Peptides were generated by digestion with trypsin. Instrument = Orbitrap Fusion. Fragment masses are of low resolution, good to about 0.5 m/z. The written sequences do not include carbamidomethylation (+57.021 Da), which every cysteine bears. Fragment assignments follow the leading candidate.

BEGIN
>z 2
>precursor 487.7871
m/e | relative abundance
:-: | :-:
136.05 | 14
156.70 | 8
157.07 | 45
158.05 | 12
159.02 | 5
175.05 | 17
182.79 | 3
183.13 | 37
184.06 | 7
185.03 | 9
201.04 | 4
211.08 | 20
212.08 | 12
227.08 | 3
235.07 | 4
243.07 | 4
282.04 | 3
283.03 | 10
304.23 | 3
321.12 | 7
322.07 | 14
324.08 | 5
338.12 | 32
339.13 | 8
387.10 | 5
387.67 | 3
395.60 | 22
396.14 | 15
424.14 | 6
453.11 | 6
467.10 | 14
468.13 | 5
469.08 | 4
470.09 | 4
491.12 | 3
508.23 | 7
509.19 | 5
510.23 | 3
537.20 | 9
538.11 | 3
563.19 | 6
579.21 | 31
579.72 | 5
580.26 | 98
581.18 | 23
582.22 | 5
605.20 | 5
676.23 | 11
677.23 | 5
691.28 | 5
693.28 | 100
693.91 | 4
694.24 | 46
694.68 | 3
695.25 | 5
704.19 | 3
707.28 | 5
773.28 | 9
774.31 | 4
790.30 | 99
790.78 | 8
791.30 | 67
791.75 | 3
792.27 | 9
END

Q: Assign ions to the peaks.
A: 175.05 [y1], 338.12 [y2], 467.10 [y3], 580.26 [y4], 693.28 [y5], 790.30 [y6], 395.60 [y6²⁺], 185.03 [b2], 282.04 [b3], 508.23 [b5], 321.12 [y2-NH3], 563.19 [y4-NH3], 676.23 [y5-NH3], 773.28 [y6-NH3], 157.07 [a2], 136.05 [imm. Y], 468.13 [y3 iso1], 581.18 [y4 iso1], 677.23 [y5-NH3 iso1], 774.31 [y6-NH3 iso1]

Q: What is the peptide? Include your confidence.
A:
1. AIPLLEYR [almost certain, 99%]

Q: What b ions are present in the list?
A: b2, b3 and b5.

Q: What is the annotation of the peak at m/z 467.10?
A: The signal at m/z 467.10 is annotated y3: the last 3 residues (EYR), charge 1+.

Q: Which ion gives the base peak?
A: You are looking at y5 at m/z 693.28, which corresponds to the last 5 residues (LLEYR), charge 1+.

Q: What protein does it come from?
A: Phycobilisome linker polypeptide (Tery_3909, Q10XT2), residues 2 to 9.